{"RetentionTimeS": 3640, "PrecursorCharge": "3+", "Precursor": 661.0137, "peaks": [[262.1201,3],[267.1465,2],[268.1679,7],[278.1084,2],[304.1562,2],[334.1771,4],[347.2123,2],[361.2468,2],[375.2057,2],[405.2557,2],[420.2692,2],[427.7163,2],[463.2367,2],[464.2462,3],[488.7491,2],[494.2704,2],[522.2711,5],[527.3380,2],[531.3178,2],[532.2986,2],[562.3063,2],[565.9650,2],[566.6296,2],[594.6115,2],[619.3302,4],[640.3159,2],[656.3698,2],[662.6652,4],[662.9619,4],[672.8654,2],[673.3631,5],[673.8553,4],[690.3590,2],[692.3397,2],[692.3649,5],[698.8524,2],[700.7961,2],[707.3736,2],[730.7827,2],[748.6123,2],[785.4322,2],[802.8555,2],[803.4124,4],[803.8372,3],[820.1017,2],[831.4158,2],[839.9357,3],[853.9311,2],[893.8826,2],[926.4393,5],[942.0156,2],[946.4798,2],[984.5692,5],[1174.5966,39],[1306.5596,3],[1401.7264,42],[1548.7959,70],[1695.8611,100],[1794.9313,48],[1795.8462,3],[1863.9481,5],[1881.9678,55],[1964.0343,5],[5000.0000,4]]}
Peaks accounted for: y(3) +TLK 361.2468; y(5) +EE 619.3302; y(8)++ +KND 488.7491; y(10) +PT 1174.5966; y(13) +GGL 1401.7264; y(14) +F 1548.7959; y(15) +F 1695.8611; y(16) +V 1794.9313; y(17) +S 1881.9678; y(13)-H2O++ 692.3649; y(17)-H2O 1863.9481; b(3)-H2O 268.1679; b(5)-H2O 562.3063; int. FGG 262.1201; int. SVF 334.1771; int. FGGL 375.2057
Match: VSVFFGGLPTKNDEETLK (0.99)
Mods: none
Chemical formula: C90H141N21O29
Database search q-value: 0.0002
Precursor neutral mass: 1980.019 Da

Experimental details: Sample origin: Adineta vaga. The sample: material: whole animal soluble protein extract. Proteins were subjected to digestion with trypsin. Mass spectrometer used: timsTOF Pro.